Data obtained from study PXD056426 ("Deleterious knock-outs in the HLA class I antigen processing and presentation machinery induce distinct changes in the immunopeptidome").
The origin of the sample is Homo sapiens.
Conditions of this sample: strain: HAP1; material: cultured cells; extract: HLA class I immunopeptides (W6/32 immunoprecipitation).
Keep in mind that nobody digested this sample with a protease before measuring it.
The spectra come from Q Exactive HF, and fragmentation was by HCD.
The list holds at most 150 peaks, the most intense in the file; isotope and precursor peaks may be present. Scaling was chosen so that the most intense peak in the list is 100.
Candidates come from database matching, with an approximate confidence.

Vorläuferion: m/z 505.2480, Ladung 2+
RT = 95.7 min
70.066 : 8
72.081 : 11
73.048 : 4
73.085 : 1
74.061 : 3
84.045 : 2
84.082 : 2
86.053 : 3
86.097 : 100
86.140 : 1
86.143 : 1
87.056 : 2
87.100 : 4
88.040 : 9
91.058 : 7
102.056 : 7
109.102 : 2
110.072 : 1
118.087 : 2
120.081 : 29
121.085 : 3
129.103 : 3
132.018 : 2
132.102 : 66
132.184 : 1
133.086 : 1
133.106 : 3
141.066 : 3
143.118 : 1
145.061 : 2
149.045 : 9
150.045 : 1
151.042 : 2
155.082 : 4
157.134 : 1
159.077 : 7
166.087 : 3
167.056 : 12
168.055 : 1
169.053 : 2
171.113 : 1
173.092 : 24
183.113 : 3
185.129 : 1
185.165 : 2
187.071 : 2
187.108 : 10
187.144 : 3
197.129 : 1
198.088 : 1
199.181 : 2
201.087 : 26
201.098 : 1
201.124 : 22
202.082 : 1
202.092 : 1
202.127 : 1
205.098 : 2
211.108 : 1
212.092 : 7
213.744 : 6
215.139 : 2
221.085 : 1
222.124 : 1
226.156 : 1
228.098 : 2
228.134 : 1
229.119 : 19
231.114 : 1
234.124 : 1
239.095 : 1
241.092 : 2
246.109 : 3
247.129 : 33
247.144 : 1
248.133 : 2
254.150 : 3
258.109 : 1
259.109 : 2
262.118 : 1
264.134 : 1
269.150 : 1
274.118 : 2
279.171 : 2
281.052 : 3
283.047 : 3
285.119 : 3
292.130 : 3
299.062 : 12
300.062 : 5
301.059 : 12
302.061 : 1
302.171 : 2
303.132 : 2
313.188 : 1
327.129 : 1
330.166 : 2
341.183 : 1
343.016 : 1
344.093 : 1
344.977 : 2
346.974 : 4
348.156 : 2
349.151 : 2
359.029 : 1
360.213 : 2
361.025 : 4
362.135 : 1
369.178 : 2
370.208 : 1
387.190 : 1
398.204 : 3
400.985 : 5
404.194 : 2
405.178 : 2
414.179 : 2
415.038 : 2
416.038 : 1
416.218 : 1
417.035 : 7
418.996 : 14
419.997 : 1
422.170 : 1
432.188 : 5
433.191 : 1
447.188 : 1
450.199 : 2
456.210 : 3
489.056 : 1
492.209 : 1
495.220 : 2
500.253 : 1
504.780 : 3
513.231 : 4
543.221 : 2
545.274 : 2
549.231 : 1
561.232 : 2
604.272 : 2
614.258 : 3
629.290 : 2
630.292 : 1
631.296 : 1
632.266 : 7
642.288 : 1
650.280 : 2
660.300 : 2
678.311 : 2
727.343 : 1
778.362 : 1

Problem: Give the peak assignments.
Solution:
86.097,imm(L/I)
132.102,y1
247.129,y2
120.081,imm(F)
201.087,b2
173.092,a2
229.119,y2-H2O
88.040,imm(D)
102.056,imm(E)
159.077,int. GT
632.266,b7-H2O
74.061,imm(T)
292.130,int. FGS
141.066,int. GT-H2O
246.109,int. SGT
187.144,int. TL-CO
121.085,imm(F) isotope
133.106,y1 isotope
84.045,imm(E-H2O)
228.098,int. SGT-H2O
215.139,int. TL
348.156,b3
330.166,int. TLD
405.178,b4
650.280,b7
205.098,int. FG
303.132,int. GSGT
248.133,y2 isotope
274.118,int. FGS-H2O
349.151,int. FGSG
145.061,int. GS
360.213,y3
197.129,int. TL-H2O
202.082,int. GSG
492.209,b5
549.231,b6
387.190,int. GTLD

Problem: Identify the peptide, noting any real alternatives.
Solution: AEFGSGTLDL (99%)

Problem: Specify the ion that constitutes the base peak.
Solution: Ion: imm(L/I). m/z: 86.097. Corresponds to the immonium ion of leucine or isoleucine.

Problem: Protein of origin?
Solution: Epiplakin (EPPK1, P58107), residues 2555 to 2564.

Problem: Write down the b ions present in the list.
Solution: b2, b3, b4, b5, b6 and b7.

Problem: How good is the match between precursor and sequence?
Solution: With a calculated m/z of 505.2455, the error comes to +5.0 ppm.